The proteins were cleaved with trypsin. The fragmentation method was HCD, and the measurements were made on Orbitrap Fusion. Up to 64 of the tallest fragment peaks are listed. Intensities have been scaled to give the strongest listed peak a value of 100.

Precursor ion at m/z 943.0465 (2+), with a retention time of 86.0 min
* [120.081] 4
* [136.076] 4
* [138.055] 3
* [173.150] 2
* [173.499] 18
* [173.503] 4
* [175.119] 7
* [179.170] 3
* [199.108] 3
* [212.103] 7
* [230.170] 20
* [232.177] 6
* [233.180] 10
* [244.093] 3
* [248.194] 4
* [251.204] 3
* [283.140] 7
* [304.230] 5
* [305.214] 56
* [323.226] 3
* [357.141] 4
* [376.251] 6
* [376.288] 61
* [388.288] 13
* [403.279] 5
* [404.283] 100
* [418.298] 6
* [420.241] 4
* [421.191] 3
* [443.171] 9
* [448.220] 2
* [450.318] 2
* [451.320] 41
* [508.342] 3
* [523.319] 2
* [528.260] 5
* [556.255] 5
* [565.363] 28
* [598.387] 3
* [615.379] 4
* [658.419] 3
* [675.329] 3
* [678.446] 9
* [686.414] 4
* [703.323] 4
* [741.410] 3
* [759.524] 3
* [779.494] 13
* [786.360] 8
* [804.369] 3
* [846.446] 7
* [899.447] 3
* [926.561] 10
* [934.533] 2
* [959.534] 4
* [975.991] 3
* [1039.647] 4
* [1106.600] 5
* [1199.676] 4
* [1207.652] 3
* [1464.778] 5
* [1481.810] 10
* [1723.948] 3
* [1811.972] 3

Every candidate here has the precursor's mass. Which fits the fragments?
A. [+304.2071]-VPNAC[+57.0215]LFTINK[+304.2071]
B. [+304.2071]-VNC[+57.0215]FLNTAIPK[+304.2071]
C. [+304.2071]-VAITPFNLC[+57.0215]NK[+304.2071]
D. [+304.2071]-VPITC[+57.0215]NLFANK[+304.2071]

A, that is, [+304.2071]-VPNAC[+57.0215]LFTINK[+304.2071].

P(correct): 0.99
Fragment annotation: 120.081: F immonium, 212.103: internal PN, 283.140: internal PNA, 305.214: cleaved tag, 376.288: a1, 404.283: b1, 421.191: internal C[+57.0215]LF, 443.171: internal PNAC[+57.0215], 451.320: y1, 556.255: internal PNAC[+57.0215]L, 565.363: y2, 615.379: b3, 658.419: a4, 678.446: y3, 686.414: b4, 703.323: internal PNAC[+57.0215]LF, 741.410: y10++, 779.494: y4, 846.446: b5, 926.561: y5, 934.533: prec-NH3++, 959.534: b6, 1039.647: y6, 1106.600: b7, 1199.676: y7, 1207.652: b8, 1464.778: y10-NH3, 1481.810: y10